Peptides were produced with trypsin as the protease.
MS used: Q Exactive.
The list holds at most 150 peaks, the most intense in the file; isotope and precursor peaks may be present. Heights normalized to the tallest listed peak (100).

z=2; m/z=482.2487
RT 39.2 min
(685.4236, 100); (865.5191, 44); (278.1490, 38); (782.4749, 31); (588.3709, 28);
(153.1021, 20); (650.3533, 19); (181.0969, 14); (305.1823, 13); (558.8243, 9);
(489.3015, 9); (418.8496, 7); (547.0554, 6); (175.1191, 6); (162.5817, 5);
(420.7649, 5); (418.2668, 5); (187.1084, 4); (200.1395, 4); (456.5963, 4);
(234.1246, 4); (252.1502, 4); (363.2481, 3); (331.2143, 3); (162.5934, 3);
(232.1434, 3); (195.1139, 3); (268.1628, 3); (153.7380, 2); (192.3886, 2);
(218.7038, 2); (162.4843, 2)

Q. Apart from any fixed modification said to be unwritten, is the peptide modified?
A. Yes, the peptide carries phosphorylation on T1.

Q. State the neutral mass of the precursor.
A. Applying (m/z − 1.00728) × 2 yields 962.483 Da.

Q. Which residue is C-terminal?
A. Lysine, written K.

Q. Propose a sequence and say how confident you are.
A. T(+79.97)PPVAISAK (prob. 0.99)

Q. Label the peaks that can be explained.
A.
  181.0969 b2-98
  195.1139 internal PP
  200.1395 y2-18
  268.1628 internal PVA
  278.1490 b3-98
  305.1823 y3
  418.2668 y4
  489.3015 y5
  588.3709 y6
  685.4236 y7
  782.4749 y8

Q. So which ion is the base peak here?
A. At m/z 685.4236 the ion is y7, which denotes the last 7 residues (PVAISAK), charge 1+.

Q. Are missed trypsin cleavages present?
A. No missed cleavages.

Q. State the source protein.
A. Synapse-associated protein 1 (syap1, A0A6P6M913, Carassius auratus), residues 237 to 245.